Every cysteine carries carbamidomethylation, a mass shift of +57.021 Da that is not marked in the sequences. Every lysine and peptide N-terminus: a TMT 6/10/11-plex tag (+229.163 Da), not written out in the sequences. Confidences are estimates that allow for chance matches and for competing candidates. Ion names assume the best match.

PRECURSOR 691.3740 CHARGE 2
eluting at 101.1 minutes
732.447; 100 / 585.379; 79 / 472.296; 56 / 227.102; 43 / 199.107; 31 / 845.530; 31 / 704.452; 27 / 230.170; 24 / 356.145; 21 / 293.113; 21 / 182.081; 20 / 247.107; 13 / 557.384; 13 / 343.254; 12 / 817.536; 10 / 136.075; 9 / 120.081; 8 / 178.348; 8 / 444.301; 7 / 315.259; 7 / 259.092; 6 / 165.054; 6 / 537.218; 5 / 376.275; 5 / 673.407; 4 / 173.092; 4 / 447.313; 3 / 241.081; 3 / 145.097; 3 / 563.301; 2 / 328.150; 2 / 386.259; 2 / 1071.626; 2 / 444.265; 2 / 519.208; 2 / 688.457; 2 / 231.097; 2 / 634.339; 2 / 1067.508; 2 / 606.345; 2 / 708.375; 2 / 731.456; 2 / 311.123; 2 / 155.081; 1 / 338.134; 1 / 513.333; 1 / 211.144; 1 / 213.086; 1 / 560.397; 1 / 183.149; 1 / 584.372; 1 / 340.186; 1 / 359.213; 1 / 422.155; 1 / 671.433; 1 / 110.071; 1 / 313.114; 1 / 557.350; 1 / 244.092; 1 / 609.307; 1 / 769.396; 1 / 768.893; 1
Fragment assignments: 120.08 imm(F), 136.08 imm(Y), 182.08 y1, 183.15 internal LP-CO, 199.11 internal PE-CO, 211.14 internal LP, 227.10 internal PE, 230.17 tag ion, 231.10 internal EE-CO, 241.08 internal EE-H2O, 259.09 internal EE, 293.11 y2-H2O, 311.12 y2, 315.26 a1, 338.13 internal PEE-H2O, 340.19 internal LPE, 343.25 b1, 356.15 internal PEE, 422.16 y3-H2O, 444.30 a2, 472.30 b2, 519.21 y4-H2O, 537.22 y4, 557.38 a3, 585.38 b3, 704.45 a4, 732.45 b4, 817.54 a5, 845.53 b5, 1071.63 b7
Matches:
1) LELFLPEEY: very high
Mods: only the fixed ones | Calculated monoisotopic mass: 1380.7380 Da | Precursor mass error: -3.3 ppm | Bonds covered: 7 of 8 | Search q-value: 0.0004 | Order not shown by the fragments: P6-E7

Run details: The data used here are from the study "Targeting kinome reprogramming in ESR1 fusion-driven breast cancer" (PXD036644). The study covers Homo sapiens and Mus musculus. Sample conditions: material: patient-derived xenograft tumor; clinical group: ER-positive breast cancer; fraction: 04. The enzyme used for digestion was trypsin. Peptides were fragmented with HCD and the spectra were recorded on LTQ Orbitrap.